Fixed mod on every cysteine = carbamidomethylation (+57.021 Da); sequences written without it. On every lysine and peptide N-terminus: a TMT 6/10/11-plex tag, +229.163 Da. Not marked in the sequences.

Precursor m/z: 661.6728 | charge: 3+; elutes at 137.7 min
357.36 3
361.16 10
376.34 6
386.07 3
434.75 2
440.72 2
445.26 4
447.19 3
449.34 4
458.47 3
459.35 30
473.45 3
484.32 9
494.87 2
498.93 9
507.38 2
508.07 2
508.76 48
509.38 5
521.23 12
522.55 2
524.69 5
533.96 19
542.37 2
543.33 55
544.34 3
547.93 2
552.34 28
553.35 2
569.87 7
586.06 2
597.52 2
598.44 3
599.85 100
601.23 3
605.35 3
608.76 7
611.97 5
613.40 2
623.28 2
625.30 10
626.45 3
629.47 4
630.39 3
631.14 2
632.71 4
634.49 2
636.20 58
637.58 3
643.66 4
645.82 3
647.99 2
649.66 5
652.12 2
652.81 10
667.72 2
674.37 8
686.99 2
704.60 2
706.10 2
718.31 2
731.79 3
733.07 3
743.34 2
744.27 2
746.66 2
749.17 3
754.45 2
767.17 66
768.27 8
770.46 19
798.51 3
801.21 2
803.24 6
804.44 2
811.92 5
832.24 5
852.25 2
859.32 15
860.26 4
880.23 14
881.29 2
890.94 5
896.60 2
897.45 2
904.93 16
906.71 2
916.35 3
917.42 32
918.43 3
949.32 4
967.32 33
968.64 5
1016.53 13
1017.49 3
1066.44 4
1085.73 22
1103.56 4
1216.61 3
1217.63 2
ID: IEALGGFVSLMDCWR, probability 99%
Chemical formula: C86[13C]4H140N21[15N]O24S2; Matched intensity: 69%; Bond coverage: 10 of 14; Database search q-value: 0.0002; Protein match: Protein phosphatase 1F (Ppm1f, Q8CGA0); Position in protein: 300-314; Species: Mus musculus; Observed mass: 1981.997 Da
Fragment assignments:
- b10-H2O++, 599.85
- y5, 767.17
- y4, 636.20
- b3, 543.33
- b8++, 508.76
- y7, 967.32
- b7, 917.42
- b7++, 459.35
- b9++, 552.34
- y8++, 533.96
- b6, 770.46
- b14++, 904.93
- y6, 880.23
- b8, 1016.53
- y3, 521.23
- y2, 361.16
- y7++, 484.32
- b11++, 674.37
- y5 iso1, 768.27
- b9, 1103.56
- y8, 1066.44
- b7 iso1, 918.43
- b10, 1216.61
- b8 iso1, 1017.49
- b3 iso1, 544.34
- y6 iso1, 881.29
- b10 iso1, 1217.63

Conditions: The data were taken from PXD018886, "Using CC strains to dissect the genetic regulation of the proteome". Taxonomy: Mus musculus. Liver lysed in urea/EPPS, reduced, alkylated, Lys-C/trypsin digested, TMT11plex labelled with pooled reference channel, basic pH reversed-phase fractionation (12 of 24 fractions), nanoLC on Accucore C18, Orbitrap Fusion Lumos SPS-MS3. Sample details: material: liver; strain: Collaborative Cross inbred strains (mixed); mixed: 10 Collaborative Cross mice of both sexes plus pooled reference channel. Protein digestion was performed with trypsin. The instrument was Orbitrap Fusion Lumos, and the fragmentation method was CID. Fragment m/z values are accurate only to about 0.5.